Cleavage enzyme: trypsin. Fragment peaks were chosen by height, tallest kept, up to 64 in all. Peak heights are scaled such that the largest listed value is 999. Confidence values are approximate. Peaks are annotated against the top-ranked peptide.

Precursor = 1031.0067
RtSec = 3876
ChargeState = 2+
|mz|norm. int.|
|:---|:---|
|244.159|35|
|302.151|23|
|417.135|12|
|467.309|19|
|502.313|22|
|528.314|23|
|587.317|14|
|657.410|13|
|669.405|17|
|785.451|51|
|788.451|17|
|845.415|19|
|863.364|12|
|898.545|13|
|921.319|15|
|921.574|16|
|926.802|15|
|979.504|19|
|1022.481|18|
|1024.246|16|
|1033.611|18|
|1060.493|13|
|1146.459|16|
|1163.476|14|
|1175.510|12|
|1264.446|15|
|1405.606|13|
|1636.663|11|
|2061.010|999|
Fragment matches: 244.16 (y2 +PK); 1163.48 (y10); 1405.61 (y12 +EL); 302.15 (b3 +MAV); 528.31 (b5 +II); 785.45 (b7 +KE); 898.55 (b8 +L); 1146.46 (y10-NH3); 1022.48 (precursor-NH3^2+); 2061.01 (precursor)
Putative peptide: MAVIIKELMNGC[+57.0215]DNLDPK
Conf.: high
Error: -5.6 ppm; Explained intensity: 80%; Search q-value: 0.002; Order not fixed by the main ion series: M1-V3, M9-D16, P17-K18